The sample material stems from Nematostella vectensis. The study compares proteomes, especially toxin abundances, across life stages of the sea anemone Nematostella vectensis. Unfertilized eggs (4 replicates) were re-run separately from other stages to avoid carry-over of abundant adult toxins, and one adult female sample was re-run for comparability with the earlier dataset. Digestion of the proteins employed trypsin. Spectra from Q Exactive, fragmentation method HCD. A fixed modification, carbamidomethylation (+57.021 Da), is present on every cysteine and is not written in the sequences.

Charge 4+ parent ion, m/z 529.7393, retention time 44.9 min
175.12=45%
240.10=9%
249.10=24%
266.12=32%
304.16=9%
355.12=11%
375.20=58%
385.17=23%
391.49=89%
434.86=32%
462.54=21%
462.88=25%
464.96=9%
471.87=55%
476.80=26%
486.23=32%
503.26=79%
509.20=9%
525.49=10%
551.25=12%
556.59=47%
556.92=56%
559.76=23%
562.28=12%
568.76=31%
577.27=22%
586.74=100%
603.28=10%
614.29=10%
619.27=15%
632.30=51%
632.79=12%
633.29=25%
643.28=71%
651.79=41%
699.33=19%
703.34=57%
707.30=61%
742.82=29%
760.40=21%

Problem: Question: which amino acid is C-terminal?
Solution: Arginine, R.

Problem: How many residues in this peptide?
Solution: 17 amino acid residues.

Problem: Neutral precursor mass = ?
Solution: 2114.928 Da [(m/z − 1.00728) × 4].

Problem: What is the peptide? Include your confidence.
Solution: HQHMHDRDDLQAEQAER (prob. 99%)

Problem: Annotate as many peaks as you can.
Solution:
175.12  y1+
249.10  b2-NH3+
266.12  b2+
304.16  y2+
375.20  y3+
385.17  b3-H2O+
391.49  b9+++
471.87  b11+++
486.23  y4-NH3+
503.26  y4+
525.49  parent-NH3++++
586.74  b9++
614.29  y5-H2O+
632.30  y5+
643.28  b10++
703.34  y6+
707.30  b11++
742.82  b12++

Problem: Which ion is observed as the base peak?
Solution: m/z 586.74 is labelled b9++, which refers to the first 9 residues (HQHMHDRDD), charge 2+.

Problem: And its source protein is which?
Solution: FACT complex subunit (NEMVEDRAFT_v1g247576, A7SV15), residues 765 to 781.

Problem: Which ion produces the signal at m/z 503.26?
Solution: For m/z 503.26, the assignment is y4+: the last 4 residues (QAER), charge 1+.

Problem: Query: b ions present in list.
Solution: b2, b9, b10, b11 and b12.